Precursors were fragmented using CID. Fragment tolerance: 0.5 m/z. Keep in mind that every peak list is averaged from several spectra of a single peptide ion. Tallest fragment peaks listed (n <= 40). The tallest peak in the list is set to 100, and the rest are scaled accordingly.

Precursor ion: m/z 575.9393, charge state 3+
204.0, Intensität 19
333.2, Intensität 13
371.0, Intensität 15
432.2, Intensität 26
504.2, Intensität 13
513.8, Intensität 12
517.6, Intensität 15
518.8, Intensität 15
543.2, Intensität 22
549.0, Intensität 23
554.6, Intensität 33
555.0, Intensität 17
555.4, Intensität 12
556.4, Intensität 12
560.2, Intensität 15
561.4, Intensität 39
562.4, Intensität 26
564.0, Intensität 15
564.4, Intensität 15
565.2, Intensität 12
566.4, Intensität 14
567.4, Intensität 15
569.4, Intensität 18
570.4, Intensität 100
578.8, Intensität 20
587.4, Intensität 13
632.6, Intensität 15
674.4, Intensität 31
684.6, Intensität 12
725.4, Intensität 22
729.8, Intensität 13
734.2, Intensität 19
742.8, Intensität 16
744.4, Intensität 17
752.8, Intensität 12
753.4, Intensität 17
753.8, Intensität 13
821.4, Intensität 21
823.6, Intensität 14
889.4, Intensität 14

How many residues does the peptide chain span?
Residues: 15.

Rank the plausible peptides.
{"IKESENGM(ox)M(ox)LEVEGK": "99%"}

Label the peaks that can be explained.
- y2, 204.0
- y3, 333.2
- y4, 432.2
- y5, 561.4
- y6, 674.4
- y7, 821.4
- y10++, 570.4
- y13++, 742.8
- b5, 587.4
- y5-H2O, 543.2